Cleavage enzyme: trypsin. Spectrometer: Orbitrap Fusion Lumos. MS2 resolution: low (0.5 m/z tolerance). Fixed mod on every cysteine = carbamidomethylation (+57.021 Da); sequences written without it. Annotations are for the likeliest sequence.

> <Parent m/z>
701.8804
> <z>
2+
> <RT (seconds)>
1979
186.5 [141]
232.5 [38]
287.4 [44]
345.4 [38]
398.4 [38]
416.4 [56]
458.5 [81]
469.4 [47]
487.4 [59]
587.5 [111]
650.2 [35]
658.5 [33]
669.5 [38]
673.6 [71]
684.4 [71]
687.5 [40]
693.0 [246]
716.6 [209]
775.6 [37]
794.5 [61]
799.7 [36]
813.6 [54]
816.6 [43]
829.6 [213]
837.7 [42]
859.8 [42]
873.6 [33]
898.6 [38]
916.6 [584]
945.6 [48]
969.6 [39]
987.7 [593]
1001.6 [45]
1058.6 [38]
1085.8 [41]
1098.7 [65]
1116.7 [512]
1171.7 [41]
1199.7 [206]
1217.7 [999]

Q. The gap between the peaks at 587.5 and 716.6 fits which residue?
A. Gap 129.1: glutamate (E), residue mass 129.0.

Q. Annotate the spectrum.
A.
- 232.5: y2
- 345.4: y3
- 458.5: y4
- 587.5: y5
- 716.6: y6
- 829.6: y7
- 916.6: y8
- 987.7: y9
- 1116.7: y10
- 1217.7: y11
- 673.6: y12++
- 186.5: b2
- 287.4: b3
- 416.4: b4
- 487.4: b5
- 687.5: b7
- 816.6: b8
- 945.6: b9
- 1058.6: b10
- 1171.7: b11
- 898.6: y8-H2O
- 969.6: y9-H2O
- 1098.7: y10-H2O
- 1199.7: y11-H2O
- 398.4: b4-H2O
- 469.4: b5-H2O
- 669.5: b7-H2O
- 693.0: parent-H2O++

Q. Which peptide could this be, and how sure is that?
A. GKTEASLEELLGR, 0.99

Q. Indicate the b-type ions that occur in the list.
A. b2, b3, b4, b5, b7, b8, b9, b10 and b11.

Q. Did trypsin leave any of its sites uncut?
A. The number of missed sites is 1: after K2.